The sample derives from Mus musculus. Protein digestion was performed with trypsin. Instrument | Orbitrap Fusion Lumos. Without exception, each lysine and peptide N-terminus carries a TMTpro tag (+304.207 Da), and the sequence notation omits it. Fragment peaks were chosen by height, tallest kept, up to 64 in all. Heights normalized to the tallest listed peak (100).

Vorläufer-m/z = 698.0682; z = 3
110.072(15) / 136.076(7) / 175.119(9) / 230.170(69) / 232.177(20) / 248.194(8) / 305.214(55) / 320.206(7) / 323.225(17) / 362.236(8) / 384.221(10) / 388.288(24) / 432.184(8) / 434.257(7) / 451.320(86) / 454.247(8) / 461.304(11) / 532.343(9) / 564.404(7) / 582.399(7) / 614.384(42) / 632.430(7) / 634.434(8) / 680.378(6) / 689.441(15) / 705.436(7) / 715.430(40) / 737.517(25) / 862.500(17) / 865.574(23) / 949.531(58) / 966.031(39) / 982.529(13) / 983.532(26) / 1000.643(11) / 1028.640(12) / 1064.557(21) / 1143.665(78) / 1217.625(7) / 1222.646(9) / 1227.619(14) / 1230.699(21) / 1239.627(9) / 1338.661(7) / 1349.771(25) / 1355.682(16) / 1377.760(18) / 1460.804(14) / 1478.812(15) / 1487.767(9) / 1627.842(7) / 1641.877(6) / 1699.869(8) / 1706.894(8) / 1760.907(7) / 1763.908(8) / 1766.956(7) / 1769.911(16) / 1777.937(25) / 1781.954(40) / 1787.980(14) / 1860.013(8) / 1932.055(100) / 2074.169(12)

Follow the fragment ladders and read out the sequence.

A neutral mass of 2091.183 Da follows from the precursor at m/z 698.0682 with charge 3+.

From a start of water plus a proton (19.018), the y ions read from the C-terminal end:
y1 451.320: +432.302 = K(+304.21)
y2 614.384: +163.064 = Y
y3 715.430: +101.046 = T
y4 862.500: +147.070 = F
y5 949.531: +87.031 = S
y6 1064.557: +115.026 = D
y7 1227.619: +163.062 = Y
y8 1355.682: +128.063 = Q
Gap between the last y ion and the whole peptide (MH+): 736.51 = K(+304.21) with the terminal +304.21

Reading from the N-terminal end, the b series starts at a proton (1.007):
b1 737.517: +736.510 = K(+304.21) with the terminal +304.21
b2 865.574: +128.057 = Q
b3 1028.640: +163.066 = Y
b4 1143.665: +115.025 = D
b5 1230.699: +87.034 = S
b6 1377.760: +147.061 = F
b7 1478.812: +101.052 = T
b8 1641.877: +163.065 = Y
Beyond the last b ion, up to the whole peptide (MH+, less water): 432.30 = K(+304.21)

The peptide matched here is KQYDSFTYK; its mass is calculated as 2091.182 Da.

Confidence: 0.99
Labelled peaks: {"136.076": "Y immonium", "305.214": "tag ion", "451.320": "y1", "614.384": "y2", "680.378": "b6-H2O 2+", "715.430": "y3", "737.517": "b1", "862.500": "y4", "865.574": "b2", "949.531": "y5", "1000.643": "a3", "1028.640": "b3", "1064.557": "y6", "1143.665": "b4", "1227.619": "y7", "1230.699": "b5", "1338.661": "y8-NH3", "1349.771": "a6", "1355.682": "y8", "1377.760": "b6", "1460.804": "b7-H2O", "1478.812": "b7", "1641.877": "b8"}